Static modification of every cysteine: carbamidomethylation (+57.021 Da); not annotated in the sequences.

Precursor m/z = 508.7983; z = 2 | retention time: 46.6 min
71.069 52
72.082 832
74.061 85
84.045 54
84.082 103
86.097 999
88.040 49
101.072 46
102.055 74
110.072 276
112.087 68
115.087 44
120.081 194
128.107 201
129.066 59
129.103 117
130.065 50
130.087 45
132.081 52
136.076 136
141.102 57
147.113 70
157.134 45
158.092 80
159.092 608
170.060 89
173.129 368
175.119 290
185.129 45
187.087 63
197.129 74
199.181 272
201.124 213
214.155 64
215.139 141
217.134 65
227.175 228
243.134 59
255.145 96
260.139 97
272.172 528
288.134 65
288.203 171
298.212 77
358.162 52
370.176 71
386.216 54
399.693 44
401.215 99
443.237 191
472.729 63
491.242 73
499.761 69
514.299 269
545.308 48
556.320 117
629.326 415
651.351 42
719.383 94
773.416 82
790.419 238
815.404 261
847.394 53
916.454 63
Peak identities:
86.097 → imm(L/I)
112.087 → imm(R-NH3)
136.076 → imm(Y)
158.092 → y1-NH3
175.119 → y1
199.181 → a2
227.175 → b2
298.212 → b3
386.216 → y4
443.237 → y5
556.320 → y6
719.383 → y7
790.419 → y8
Top hit: ILAYLGPGGR
Estimated probability: 0.99
Mods: none
Formula: C47H77N13O12
Explained intensity: 29%
Residues whose order the peaks leave open: P7-G9
Another precursor seems to contribute: VTWDLEPR (2+), giving b2 201.124, y2 272.172, y3 401.215, y4 514.299, y5 629.326, y6 815.404, y7 916.454

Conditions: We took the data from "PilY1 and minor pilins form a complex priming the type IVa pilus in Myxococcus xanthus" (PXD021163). Sample origin: Myxococcus xanthus DK 1622. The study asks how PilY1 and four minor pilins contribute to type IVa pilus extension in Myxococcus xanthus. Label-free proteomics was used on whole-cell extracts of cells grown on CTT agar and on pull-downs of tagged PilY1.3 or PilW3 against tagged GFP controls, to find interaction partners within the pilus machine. Conditions of this sample: strain: DK1622 derivative. For digestion, trypsin was used. Spectra were acquired on Q Exactive.